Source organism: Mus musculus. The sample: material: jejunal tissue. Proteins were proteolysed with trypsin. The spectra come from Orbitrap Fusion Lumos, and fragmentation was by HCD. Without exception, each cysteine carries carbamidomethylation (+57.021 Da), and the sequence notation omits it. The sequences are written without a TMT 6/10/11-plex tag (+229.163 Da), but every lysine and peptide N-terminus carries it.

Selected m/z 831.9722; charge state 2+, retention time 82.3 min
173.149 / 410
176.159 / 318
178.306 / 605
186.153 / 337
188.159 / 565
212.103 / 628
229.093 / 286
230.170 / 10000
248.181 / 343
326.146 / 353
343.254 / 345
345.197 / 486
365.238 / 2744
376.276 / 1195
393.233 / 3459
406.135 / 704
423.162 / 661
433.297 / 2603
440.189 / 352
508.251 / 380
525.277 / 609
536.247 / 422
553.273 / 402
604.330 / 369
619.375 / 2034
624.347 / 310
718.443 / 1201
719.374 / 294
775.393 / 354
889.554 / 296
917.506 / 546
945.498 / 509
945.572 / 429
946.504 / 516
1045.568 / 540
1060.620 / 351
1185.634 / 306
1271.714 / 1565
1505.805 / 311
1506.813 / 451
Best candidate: YPNNGGIVWGK (almost certain)
PTMs: only the fixed ones
Molecular formula: C72[13C]8H121N17[15N]2O19
Monoisotopic mass: 1661.9295 Da
Explained intensity: 71%
Bond coverage: 8 of 10
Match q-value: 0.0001
Protein: Sucrase-isomaltase, intestinal (Mgam, A0A571BF69)
Position in protein: 1317-1327
Observed mass: 1661.930 Da
Peak annotations: [(376.28, "y(1)+"), (433.30, "y(2)+"), (619.38, "y(3)+"), (718.44, "y(4)+"), (945.57, "y(7)+"), (393.23, "b(1)+"), (604.33, "b(3)+"), (775.39, "b(5)+"), (945.50, "b(7)+"), (365.24, "a(1)+"), (917.51, "a(7)+"), (229.09, "int. NGG"), (326.15, "int. PNN"), (440.19, "int. PNNGG"), (553.27, "int. PNNGGI"), (230.17, "cleaved tag"), (946.50, "b(7)+ iso1")]